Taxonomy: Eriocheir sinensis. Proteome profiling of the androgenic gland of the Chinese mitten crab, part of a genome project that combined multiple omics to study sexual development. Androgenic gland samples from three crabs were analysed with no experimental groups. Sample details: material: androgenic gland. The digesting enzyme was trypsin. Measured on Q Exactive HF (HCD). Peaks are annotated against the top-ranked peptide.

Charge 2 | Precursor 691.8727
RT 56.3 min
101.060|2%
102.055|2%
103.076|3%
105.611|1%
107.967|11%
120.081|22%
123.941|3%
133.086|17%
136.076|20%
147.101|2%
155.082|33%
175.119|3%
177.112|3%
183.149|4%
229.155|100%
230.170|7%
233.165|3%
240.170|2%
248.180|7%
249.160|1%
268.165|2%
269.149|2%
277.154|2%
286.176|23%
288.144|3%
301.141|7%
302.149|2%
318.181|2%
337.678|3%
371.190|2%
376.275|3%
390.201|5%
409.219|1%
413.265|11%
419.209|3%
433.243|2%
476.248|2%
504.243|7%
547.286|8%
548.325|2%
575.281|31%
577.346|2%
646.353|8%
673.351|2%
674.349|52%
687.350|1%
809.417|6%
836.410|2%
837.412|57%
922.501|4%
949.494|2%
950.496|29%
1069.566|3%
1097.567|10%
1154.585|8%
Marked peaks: 229.155 y2; 837.412 b5; 674.349 b4; 155.082 int GP; 575.281 b3; 950.496 b6; 286.176 y3; 120.081 immonium F; 136.076 immonium Y; 1097.567 b7; 547.286 a3; 646.353 a4; 1154.585 b8; 230.170 tag ion; 504.243 b2; 809.417 a5; 390.201 b1; 922.501 a6; 1069.566 a7; 302.149 int FGP; 433.243 y4; 268.165 y3-H2O; 476.248 a2; 318.181 int LFG; 277.154 int YL; 249.160 int YL-CO
Best candidate: [TMT6plex]-C[Carbamidomethyl]NAVYLFGPL (99%)
Modified residues: a TMT 6/10/11-plex tag on the N-terminus and carbamidomethylation on C1
Molecular formula: C62[13C]4H100N13[15N]O16S
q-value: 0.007
Measured neutral mass: 1381.731 Da
Peptide ends: one end was not made by the enzyme
Residues the ladder does not order: P9-L10